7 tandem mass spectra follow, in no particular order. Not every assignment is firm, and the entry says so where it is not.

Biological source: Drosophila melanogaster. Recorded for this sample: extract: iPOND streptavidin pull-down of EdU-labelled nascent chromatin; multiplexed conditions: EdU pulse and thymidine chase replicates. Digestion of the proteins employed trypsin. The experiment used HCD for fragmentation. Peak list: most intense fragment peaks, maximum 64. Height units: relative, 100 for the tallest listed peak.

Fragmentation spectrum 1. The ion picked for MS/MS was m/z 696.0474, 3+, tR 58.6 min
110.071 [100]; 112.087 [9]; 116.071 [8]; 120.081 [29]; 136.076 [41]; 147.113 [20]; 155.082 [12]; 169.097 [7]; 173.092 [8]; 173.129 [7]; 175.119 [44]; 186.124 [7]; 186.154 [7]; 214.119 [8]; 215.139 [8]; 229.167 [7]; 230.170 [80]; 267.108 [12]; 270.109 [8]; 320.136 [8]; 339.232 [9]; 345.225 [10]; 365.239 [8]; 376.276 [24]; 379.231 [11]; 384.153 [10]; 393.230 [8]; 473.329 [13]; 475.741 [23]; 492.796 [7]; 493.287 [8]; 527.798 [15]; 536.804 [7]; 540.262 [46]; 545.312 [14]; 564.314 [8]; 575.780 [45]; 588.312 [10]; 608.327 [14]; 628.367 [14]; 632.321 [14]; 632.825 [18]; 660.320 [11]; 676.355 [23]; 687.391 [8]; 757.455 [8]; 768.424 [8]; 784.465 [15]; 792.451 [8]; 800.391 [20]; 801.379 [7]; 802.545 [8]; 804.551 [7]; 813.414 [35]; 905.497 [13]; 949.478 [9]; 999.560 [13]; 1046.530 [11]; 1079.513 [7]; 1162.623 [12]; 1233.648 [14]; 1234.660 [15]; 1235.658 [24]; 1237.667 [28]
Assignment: (+229.16)-RQGGGVISSITPDENLGR at M+1 (0.75)
Assigned peaks:
| m/z | ion |
|---|---|
| 112.087 | imm. R-NH3 |
| 175.119 | y1 |
| 230.170 | cleaved tag |
| 345.225 | y3 |
| 492.796 | b8 2+ |
| 527.798 | b9-NH3 2+ |
| 588.312 | y5 |
| 784.465 | b6 |
| 800.391 | y7 |

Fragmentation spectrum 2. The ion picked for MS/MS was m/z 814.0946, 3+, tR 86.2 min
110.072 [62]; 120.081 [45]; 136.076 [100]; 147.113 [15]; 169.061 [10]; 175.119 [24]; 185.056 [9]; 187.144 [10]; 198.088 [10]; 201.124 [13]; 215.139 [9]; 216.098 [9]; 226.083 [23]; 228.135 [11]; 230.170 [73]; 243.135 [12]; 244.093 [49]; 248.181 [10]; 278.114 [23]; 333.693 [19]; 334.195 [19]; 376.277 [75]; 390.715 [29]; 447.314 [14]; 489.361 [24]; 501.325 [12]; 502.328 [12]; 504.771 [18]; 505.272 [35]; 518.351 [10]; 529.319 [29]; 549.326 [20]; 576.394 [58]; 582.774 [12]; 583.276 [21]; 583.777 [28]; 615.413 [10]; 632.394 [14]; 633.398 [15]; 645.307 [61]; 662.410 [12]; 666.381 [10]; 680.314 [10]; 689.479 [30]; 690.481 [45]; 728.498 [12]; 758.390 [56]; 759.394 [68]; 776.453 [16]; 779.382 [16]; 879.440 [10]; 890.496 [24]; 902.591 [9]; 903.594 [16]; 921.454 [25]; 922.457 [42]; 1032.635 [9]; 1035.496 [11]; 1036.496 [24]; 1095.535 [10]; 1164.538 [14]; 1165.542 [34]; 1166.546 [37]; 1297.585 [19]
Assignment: (+229.16)-EGNDLYN(+0.98)EMIEGGVISLK(+229.16) (0.25) or (+229.16)-EGNDLYNEMIEGGVISLK(+229.16) at M+1 (0.05)
Deamidation and a 13C precursor both add about 1 Da.
Assigned peaks (top candidate):
| m/z | ion |
|---|---|
| 136.076 | imm. Y |
| 226.083 | internal EGG-H2O |
| 230.170 | cleaved tag |
| 244.093 | internal EGG |
| 376.277 | y1 |
| 489.361 | y2 |
| 576.394 | y3 |
| 645.307 | b4 |
| 689.479 | y4 |
| 758.390 | b5 |
| 902.591 | y7 |
| 921.454 | b6 |

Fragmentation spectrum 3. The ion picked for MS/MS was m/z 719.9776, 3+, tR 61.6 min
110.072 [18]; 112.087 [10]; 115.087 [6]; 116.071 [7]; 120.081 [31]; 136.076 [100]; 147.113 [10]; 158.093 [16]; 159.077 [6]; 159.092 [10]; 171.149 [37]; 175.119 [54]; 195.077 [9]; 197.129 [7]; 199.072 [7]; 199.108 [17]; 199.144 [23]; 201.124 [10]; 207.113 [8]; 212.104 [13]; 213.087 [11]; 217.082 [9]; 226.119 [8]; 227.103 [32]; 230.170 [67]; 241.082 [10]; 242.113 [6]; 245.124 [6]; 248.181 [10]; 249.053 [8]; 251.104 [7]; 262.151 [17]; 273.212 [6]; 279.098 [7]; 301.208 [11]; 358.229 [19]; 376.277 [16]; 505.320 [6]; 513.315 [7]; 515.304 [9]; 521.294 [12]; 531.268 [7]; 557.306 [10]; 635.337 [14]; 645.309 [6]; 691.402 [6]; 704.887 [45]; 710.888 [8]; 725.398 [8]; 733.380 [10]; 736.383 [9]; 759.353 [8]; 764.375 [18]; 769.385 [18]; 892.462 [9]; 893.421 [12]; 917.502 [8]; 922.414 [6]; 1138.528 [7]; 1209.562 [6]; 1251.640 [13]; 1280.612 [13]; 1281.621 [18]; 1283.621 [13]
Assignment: (+229.16)-QYNEEYDYNNWM(+15.99)SR at M+1 (0.70) or (+229.16)-QYNEEYDYNNW(+15.99)MSR at M+1 (0.25)
The peaks do not settle the modification site.
Assigned peaks (top candidate):
| m/z | ion |
|---|---|
| 112.087 | imm. R-NH3 |
| 136.076 | imm. Y |
| 158.093 | y1-NH3 |
| 159.092 | imm. W |
| 175.119 | y1 |
| 230.170 | cleaved tag |
| 245.124 | y2-NH3 |
| 262.151 | y2 |
| 358.229 | b1 |
| 521.294 | b2 |
| 531.268 | y4-CH4SO |
| 635.337 | b3 |
| 645.309 | y5-CH4SO |
| 736.383 | a4 |
| 759.353 | y6-CH4SO |
| 764.375 | b4 |
| 893.421 | b5 |
| 922.414 | y7-CH4SO |

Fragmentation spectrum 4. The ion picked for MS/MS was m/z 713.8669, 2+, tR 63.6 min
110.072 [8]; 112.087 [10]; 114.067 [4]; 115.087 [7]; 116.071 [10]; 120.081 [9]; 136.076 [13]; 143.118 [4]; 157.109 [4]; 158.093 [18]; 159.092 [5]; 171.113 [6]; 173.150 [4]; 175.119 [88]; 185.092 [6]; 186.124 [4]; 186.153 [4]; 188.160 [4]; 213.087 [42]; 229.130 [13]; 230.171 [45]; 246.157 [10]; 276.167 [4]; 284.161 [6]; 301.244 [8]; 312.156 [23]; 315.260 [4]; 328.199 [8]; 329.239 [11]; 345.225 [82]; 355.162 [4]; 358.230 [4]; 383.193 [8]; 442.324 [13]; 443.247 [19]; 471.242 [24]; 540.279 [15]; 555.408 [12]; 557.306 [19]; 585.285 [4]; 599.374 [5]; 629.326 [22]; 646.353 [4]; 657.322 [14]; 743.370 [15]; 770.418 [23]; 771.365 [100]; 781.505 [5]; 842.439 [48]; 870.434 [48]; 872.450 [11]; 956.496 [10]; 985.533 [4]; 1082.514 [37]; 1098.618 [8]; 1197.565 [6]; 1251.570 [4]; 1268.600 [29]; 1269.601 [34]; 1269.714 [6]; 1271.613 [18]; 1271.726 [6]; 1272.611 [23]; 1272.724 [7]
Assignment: (+229.16)-N(-17.03)GSWGGVPDVAR (0.70)
Assigned peaks:
| m/z | ion |
|---|---|
| 112.087 | imm. R-NH3 |
| 143.118 | internal VA-CO |
| 157.109 | y1-H2O |
| 158.093 | y1-NH3 |
| 159.092 | imm. W |
| 171.113 | internal VA |
| 175.119 | y1 |
| 185.092 | internal PD-CO |
| 213.087 | internal PD |
| 229.130 | y2-NH3 |
| 230.171 | cleaved tag |
| 246.157 | y2 |
| 312.156 | internal VPD |
| 328.199 | y3-NH3 |
| 345.225 | y3 |
| 383.193 | internal PDVA |
| 443.247 | a3 |
| 471.242 | b3 |
| 540.279 | y5-NH3 |
| 557.306 | y5 |
| 629.326 | a4 |
| 657.322 | b4 |
| 743.370 | a6 |
| 770.418 | y8 |
| 771.365 | b6 |
| 842.439 | a7 |
| 870.434 | b7 |
| 956.496 | y9 |
| 1082.514 | b9 |

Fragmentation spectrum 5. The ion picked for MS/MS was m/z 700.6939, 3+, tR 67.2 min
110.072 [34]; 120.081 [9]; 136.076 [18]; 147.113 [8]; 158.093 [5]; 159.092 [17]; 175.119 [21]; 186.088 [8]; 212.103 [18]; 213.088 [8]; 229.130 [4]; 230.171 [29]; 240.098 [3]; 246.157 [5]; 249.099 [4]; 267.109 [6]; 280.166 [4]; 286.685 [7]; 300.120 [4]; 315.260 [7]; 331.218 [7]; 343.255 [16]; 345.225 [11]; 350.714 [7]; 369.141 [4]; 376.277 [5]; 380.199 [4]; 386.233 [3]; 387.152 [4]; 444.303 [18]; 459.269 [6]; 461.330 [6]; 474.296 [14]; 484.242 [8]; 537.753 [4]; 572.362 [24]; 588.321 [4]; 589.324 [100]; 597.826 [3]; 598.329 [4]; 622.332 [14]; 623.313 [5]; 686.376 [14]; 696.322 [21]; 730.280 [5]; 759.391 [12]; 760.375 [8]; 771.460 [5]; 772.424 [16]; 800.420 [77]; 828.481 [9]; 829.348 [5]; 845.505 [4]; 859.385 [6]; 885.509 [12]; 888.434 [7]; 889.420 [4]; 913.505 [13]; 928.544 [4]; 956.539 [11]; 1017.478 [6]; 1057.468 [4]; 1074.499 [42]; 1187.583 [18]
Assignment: (+229.16)-IMDPNIIGQ(+0.98)EHYNVAR (0.98)
Assigned peaks:
| m/z | ion |
|---|---|
| 110.072 | imm. H |
| 136.076 | imm. Y |
| 158.093 | y1-NH3 |
| 175.119 | y1 |
| 212.103 | internal PN |
| 213.088 | internal DP |
| 229.130 | y2-NH3 |
| 230.171 | cleaved tag |
| 246.157 | y2 |
| 249.099 | internal EH-H2O |
| 267.109 | internal EH |
| 315.260 | a1 |
| 343.255 | b1 |
| 345.225 | y3 |
| 380.199 | y6 2+ |
| 459.269 | y4 |
| 474.296 | b2 |
| 537.753 | y9 2+ |
| 589.324 | b3 |
| 622.332 | y5 |
| 686.376 | b4 |
| 759.391 | y6 |
| 772.424 | a5 |
| 800.420 | b5 |
| 885.509 | a6 |
| 888.434 | y7 |
| 913.505 | b6 |
| 1017.478 | y8 |
| 1057.468 | y9-NH3 |
| 1074.499 | y9 |
| 1187.583 | y10 |

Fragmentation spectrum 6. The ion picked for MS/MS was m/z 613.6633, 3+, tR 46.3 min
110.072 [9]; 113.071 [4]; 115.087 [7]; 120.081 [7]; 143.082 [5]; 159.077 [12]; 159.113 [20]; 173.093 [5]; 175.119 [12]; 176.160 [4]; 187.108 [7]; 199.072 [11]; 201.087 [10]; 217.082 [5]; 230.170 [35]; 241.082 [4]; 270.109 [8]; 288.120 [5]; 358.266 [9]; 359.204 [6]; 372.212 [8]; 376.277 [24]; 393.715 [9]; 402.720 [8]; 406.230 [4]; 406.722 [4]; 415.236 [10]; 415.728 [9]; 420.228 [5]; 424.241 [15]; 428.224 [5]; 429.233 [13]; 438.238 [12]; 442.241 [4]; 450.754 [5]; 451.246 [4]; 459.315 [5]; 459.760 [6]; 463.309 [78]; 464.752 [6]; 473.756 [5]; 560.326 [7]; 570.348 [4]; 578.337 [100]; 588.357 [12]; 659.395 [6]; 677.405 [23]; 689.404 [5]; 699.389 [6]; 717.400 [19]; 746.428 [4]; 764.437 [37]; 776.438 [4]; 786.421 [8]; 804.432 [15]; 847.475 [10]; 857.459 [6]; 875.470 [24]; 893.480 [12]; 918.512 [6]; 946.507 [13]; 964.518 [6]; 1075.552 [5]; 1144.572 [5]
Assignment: K(+229.16)TEESAAESVDSK(+229.16) (0.75) or (+229.16)-KTEESAAESVDSK(+229.16) (0.20)
The peaks do not settle the modification site.
Assigned peaks (top candidate):
| m/z | ion |
|---|---|
| 115.087 | internal AA-CO |
| 143.082 | internal AA |
| 159.077 | internal SA |
| 159.113 | internal SV-CO |
| 173.093 | internal AE-CO |
| 187.108 | internal SV |
| 199.072 | internal ES-H2O |
| 201.087 | internal AE |
| 217.082 | internal ES |
| 230.170 | cleaved tag |
| 270.109 | internal ESA-H2O |
| 288.120 | internal ESA |
| 358.266 | y1-H2O |
| 359.204 | b4 2+ |
| 376.277 | y1 |
| 393.715 | b5-H2O 2+ |
| 402.720 | b5 2+ |
| 429.233 | b6-H2O 2+ |
| 438.238 | b6 2+ |
| 459.315 | b2 |
| 463.309 | y2 |
| 464.752 | b7-H2O 2+ |
| 473.756 | b7 2+ |
| 560.326 | y3-H2O |
| 570.348 | b3-H2O |
| 578.337 | y3 |
| 588.357 | b3 |
| 659.395 | y4-H2O |
| 677.405 | y4 |
| 689.404 | a4 |
| 699.389 | b4-H2O |
| 717.400 | b4 |
| 746.428 | y5-H2O |
| 764.437 | y5 |
| 776.438 | a5 |
| 786.421 | b5-H2O |
| 804.432 | b5 |
| 847.475 | a6 |
| 857.459 | b6-H2O |
| 875.470 | b6 |
| 893.480 | y6 |
| 918.512 | a7 |
| 946.507 | b7 |
| 964.518 | y7 |
| 1075.552 | b8 |
| 1144.572 | b9-H2O |

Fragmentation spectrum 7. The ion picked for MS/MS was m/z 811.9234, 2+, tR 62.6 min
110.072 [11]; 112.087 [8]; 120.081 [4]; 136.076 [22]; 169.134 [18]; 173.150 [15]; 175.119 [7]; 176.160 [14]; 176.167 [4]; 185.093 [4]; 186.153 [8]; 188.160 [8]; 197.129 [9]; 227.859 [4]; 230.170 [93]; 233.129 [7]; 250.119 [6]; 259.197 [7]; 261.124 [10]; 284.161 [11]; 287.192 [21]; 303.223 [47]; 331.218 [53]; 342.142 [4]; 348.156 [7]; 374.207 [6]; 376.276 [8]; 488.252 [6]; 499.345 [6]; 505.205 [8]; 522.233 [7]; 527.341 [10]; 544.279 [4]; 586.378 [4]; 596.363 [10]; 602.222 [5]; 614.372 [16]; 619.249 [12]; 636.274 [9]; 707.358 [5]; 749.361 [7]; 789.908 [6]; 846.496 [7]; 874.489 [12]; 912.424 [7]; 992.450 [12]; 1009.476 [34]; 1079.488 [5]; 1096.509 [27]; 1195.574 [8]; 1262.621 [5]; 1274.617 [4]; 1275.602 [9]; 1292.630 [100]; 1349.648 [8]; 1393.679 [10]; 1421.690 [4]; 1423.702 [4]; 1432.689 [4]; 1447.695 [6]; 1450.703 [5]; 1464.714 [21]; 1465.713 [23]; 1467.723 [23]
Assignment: (+229.16)-TPVSPYLNYD(-18.01)SR (0.80) or (+229.16)-TPVSPYLNYDS(-18.01)R (0.10)
The peaks do not settle the modification site.
Assigned peaks (top candidate):
| m/z | ion |
|---|---|
| 112.087 | imm. R-NH3 |
| 136.076 | imm. Y |
| 169.134 | internal PV-CO |
| 175.119 | y1 |
| 185.093 | internal SP |
| 197.129 | internal PV |
| 230.170 | cleaved tag |
| 233.129 | internal PY-CO |
| 261.124 | internal PY |
| 284.161 | internal PVS |
| 303.223 | a1 |
| 331.218 | b1 |
| 342.142 | y3-NH3 |
| 348.156 | internal SPY |
| 374.207 | internal PYL |
| 488.252 | internal PYLN |
| 499.345 | a3 |
| 505.205 | y4-NH3 |
| 522.233 | y4 |
| 527.341 | b3 |
| 544.279 | internal PVSPY |
| 586.378 | a4 |
| 596.363 | b4-H2O |
| 614.372 | b4 |
| 619.249 | y5-NH3 |
| 636.274 | y5 |
| 749.361 | y6 |
| 846.496 | a6 |
| 874.489 | b6 |
| 912.424 | y7 |
| 992.450 | y8-NH3 |
| 1009.476 | y8 |
| 1079.488 | y9-NH3 |
| 1096.509 | y9 |
| 1195.574 | y10 |
| 1274.617 | y11-H2O |
| 1275.602 | y11-NH3 |
| 1292.630 | y11 |